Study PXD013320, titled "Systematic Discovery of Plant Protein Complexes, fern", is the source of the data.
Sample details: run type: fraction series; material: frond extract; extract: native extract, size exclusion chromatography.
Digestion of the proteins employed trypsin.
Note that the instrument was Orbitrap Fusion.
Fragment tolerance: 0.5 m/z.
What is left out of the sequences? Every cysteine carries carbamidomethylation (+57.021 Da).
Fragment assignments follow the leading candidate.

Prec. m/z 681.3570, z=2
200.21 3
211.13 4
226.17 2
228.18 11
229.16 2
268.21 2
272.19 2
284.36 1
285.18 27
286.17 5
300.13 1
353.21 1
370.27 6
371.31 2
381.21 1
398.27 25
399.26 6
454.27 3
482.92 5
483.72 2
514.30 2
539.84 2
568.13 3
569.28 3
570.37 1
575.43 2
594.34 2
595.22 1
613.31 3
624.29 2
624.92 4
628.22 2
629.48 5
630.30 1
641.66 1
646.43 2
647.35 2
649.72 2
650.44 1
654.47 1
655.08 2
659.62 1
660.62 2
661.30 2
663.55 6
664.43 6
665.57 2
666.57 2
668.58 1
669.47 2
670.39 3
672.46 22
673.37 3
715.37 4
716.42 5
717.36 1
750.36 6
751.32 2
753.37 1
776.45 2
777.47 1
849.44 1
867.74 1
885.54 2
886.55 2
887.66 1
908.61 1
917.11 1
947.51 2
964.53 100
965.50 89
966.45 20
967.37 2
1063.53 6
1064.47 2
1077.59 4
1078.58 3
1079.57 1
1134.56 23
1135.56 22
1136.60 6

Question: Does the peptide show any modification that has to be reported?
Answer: None.

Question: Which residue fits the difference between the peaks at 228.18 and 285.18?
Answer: The separation is 57.00, consistent with glycine (G) at residue mass 57.02.

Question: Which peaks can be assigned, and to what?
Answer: 454.27 y4, 569.28 y5 +D, 964.53 y9, 482.92 y9++, 1077.59 y10 +L, 1134.56 y11 +G, 228.18 b2 +NL, 285.18 b3 +G, 398.27 b4 +L, 664.43 y6-H2O, 211.13 b2-NH3, 268.21 b3-NH3, 776.45 b8-NH3, 200.21 a2, 370.27 a4, 672.46 precursor-H2O++, 399.26 b4 13C, 570.37 y5 13C, 665.57 y6-H2O 13C, 777.47 b8-NH3 13C, 1078.58 y10 13C

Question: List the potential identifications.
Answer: NLGLPNALDGSYK [confident]